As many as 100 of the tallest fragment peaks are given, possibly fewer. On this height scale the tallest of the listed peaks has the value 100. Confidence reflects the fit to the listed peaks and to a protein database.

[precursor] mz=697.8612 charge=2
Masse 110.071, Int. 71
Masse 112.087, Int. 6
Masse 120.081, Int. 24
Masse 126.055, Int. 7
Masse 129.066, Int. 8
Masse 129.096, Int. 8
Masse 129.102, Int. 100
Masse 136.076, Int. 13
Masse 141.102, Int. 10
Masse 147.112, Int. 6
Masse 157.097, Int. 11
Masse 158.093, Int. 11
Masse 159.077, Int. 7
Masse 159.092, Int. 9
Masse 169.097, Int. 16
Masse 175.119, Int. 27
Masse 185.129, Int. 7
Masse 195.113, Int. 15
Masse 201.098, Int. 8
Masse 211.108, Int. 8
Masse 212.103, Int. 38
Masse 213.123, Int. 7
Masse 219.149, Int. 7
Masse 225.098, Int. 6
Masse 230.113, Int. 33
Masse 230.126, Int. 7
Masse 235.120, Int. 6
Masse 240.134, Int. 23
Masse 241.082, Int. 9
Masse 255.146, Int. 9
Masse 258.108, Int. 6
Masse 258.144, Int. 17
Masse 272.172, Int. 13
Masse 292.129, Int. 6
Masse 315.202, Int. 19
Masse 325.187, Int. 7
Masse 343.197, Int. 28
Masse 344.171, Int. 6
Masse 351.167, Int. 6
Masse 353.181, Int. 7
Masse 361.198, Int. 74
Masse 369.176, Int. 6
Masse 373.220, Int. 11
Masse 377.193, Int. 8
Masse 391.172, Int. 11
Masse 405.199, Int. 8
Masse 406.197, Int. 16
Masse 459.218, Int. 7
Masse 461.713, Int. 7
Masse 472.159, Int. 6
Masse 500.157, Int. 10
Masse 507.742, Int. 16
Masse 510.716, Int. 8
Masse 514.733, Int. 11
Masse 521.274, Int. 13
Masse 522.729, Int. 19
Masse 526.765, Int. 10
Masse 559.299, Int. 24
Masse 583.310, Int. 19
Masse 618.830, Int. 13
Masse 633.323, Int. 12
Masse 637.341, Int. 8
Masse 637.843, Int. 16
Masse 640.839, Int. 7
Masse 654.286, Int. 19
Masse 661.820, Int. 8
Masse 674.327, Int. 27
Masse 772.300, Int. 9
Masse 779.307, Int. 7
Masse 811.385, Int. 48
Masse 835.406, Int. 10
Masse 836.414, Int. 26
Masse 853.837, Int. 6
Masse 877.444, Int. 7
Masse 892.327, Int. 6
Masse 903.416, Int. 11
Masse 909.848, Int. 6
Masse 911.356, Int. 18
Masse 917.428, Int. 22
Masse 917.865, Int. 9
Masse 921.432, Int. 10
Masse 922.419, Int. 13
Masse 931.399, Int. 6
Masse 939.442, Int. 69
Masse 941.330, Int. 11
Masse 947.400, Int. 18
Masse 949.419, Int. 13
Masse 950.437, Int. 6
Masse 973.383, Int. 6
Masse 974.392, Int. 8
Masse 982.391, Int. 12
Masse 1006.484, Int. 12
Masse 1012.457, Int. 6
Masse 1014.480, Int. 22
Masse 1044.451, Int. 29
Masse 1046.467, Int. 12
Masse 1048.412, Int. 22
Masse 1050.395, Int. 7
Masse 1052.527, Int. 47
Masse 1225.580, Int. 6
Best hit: ASALIQHDWTPR
Confidence: 99%
Share of listed intensity explained: 43% | Backbone bonds with an ion: 10 of 11 | Measured neutral mass: 1393.708 Da | Residues whose order the peaks leave open: A1-S2
Fragment matches: {"b7++": 361.198, "Imm-H": 110.071, "y7+": 939.442, "y6+": 811.385, "y8+": 1052.527, "b3-H2O+": 212.103, "b3+": 230.113, "b4+": 343.197, "y1+": 175.119, "y5+": 674.327, "y4+": 559.299, "y9++": 583.310, "a4+": 315.202, "y6++": 406.197, "y2+": 272.172, "y7-NH3+": 922.419, "y10++": 618.830, "y1-NH3+": 158.093, "y3+": 373.220, "y8++": 526.765, "y7-H2O+": 921.432, "Imm-W": 159.092, "y2-NH3+": 255.146, "b2+": 159.077, "y7-NH3++": 461.713, "b4-H2O+": 325.187, "internal AL": 185.129, "Imm-R-NH3": 112.087}

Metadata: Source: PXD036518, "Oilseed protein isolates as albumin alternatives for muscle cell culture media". Sample details: organism: Glycine max; material: soybean protein isolate; extract: alkaline extraction, acid precipitation, soluble at pH 7.2, ultrafiltration 3 kDa. The protease here was trypsin. Precursors were fragmented using HCD; instrument: Orbitrap Exploris 480.